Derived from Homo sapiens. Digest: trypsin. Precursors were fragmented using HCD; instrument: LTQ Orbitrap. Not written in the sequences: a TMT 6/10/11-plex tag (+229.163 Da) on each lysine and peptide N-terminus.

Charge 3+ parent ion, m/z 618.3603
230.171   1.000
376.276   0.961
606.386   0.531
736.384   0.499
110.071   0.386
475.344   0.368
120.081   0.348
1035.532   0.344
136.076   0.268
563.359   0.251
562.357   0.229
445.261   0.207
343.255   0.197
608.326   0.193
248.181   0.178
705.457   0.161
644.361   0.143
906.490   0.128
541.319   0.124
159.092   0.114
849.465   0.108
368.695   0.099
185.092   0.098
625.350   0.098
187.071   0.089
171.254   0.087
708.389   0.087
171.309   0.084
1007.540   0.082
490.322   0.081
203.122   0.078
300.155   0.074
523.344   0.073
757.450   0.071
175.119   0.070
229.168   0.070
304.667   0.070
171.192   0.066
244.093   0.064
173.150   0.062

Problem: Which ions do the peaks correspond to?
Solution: 376.276: y1 +K | 475.344: y2 +V | 606.386: y3 +M | 705.457: y4 +V | 445.261: b2 +TN | 608.326: b3 +Y | 736.384: b4 +Q | 849.465: b5 +L | 906.490: b6 +G | 1035.532: b7 +E | 708.389: a4 | 1007.540: a7 | 187.071: int GE | 300.155: int LGE | 136.076: Y immonium | 230.171: intact tag

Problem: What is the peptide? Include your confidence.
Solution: TNYQLGELVMVK, 99%

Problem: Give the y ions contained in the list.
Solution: y1, y2, y3 and y4.

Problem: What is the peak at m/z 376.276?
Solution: The ion y1 gives the peak at m/z 376.276; it corresponds to the last residue (K), charge 1+.

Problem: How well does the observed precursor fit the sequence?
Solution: The m/z should be 618.3584 in theory, so the error is +3.1 ppm.

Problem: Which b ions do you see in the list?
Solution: b2, b3, b4, b5, b6 and b7.